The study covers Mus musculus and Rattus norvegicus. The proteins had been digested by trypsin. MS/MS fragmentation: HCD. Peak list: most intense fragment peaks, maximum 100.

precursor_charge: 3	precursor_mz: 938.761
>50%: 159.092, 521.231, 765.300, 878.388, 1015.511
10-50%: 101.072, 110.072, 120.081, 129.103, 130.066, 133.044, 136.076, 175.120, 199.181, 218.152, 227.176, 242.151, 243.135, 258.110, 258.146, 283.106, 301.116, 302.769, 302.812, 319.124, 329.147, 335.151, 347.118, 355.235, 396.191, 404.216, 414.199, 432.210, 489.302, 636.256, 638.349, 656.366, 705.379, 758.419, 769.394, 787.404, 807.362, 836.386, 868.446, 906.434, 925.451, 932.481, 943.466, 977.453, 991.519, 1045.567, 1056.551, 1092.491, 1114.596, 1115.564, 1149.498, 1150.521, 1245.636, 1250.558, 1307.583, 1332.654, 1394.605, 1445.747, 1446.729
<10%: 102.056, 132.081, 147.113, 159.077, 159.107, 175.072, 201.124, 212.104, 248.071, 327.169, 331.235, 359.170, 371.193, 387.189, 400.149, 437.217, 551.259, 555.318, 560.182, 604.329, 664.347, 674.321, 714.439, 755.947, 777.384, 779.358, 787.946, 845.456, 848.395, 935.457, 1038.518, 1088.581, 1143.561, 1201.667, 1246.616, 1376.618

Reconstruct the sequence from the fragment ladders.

Converting the precursor at m/z 938.761 (3+) to neutral mass gives 2813.261 Da.

y ions in order from the C-terminus, measured from water plus a proton (19.018):
y1 175.120: +156.102 = R
y2 335.151: +160.031 = C(+57.02)
y3 521.231: +186.080 = W
y4 636.256: +115.025 = D
y5 765.300: +129.044 = E
y6 878.388: +113.088 = L/I
y7 977.453: +99.065 = V
y8 1092.491: +115.038 = D
y9 1149.498: +57.007 = G
y10 1250.558: +101.060 = T
y11 1307.583: +57.025 = G
y12 1394.605: +87.022 = S
Step from the final y ion to the whole peptide (MH+): 1419.66 = residues not identified by this step

Reading from the N-terminal end, the b series starts at a proton (1.007):
b2 227.176: +226.169 = a mass that would fit L/I + L/I
b3 355.235: +128.059 = Q
b5 555.318: +200.083 = a gap that could be A + E
b6 656.366: +101.048 = T
b7 787.404: +131.038 = M

Joining the ladders at b 787.404 and y 1394.605: 633.27 = residues not identified by this step

That gives [226.169 Da]Q[200.083 Da]TM[633.27 Da]SGTGDVLEDWC[Carbamidomethyl]R; these steps do not settle the rest. Any L could be I.

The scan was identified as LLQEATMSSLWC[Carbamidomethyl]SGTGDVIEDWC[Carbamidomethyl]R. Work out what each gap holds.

Gap 226.169 -> LL (226.168)
Gap 200.083 -> EA (200.080)
Gap 633.27 -> SSLWC[Carbamidomethyl] (633.258)
Calculated mass 2813.246 Da; observed 2813.261 Da.

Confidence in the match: very strong
Peaks accounted for: 175.120 = y1, 335.151 = y2, 521.231 = y3, 636.256 = y4, 765.300 = y5, 878.388 = y6, 977.453 = y7, 1092.491 = y8, 1149.498 = y9, 1250.558 = y10, 1307.583 = y11, 1394.605 = y12, 227.176 = b2, 355.235 = b3, 555.318 = b5, 656.366 = b6, 787.404 = b7, 638.349 = b6-H2O, 769.394 = b7-H2O, 943.466 = b9-H2O, 1056.551 = b10-H2O, 199.181 = a2, 159.077 = GT internal, 175.072 = SS internal, 201.124 = SL internal, 242.151 = LQ internal, 243.135 = IE internal, 248.071 = C[Carbamidomethyl]S internal, 258.110 = QE internal, 319.124 = WC[Carbamidomethyl]-CO internal, 329.147 = QEA internal, 347.118 = WC[Carbamidomethyl] internal, 371.193 = LQE internal, 101.072 = Imm-Q, 102.056 = Imm-E, 133.044 = Imm-C(cam), 159.092 = Imm-W